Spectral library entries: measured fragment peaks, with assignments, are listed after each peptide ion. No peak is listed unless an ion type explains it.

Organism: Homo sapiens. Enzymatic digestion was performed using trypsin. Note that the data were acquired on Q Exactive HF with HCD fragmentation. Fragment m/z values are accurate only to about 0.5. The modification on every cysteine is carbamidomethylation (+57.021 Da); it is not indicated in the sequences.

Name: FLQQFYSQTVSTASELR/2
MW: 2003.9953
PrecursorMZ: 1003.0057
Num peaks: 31
136.07 26 imm(Y)
175.15 39 y1
233.15 61 a2
261.14 29 b2
270.24 9 y2-H2O
271.23 12 y2-NH3
288.18 46 y2
389.20 29 b3
500.24 10 b4-NH3
504.23 18 y4
517.27 11 b4
575.27 19 y5
676.36 22 y6
763.37 50 y7
764.37 19 y7 iso1
862.41 32 y8
863.38 10 y8 iso1
963.49 48 y9
964.45 19 y9 iso1
1074.56 14 y10-NH3
1091.51 31 y10
1092.51 16 y10 iso1
1161.52 10 y11-NH3
1178.56 100 y11
1179.59 55 y11 iso1
1323.60 8 y12-H2O
1324.57 11 y12-NH3
1341.61 81 y12
1342.59 63 y12 iso1
1488.67 24 y13
1489.70 25 y13 iso1
Probability correct: 99%

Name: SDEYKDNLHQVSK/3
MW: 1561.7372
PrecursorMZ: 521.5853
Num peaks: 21
129.14 100 y1-H2O
136.12 38 imm(Y)
147.17 39 y1
175.10 56 a2
203.10 63 b2
216.19 18 y2-H2O
217.12 19 y2-NH3
234.15 60 y2
299.87 22 y5++
332.13 26 b3
333.18 24 y3
461.30 27 y4
471.00 28 y8++
534.83 23 y9++
598.32 41 y5
599.30 21 y5 iso1
616.15 31 b10++ or y10++
825.42 12 y7
940.48 25 y8
941.49 15 y8 iso1
965.36 12 b8
Probability correct: 99%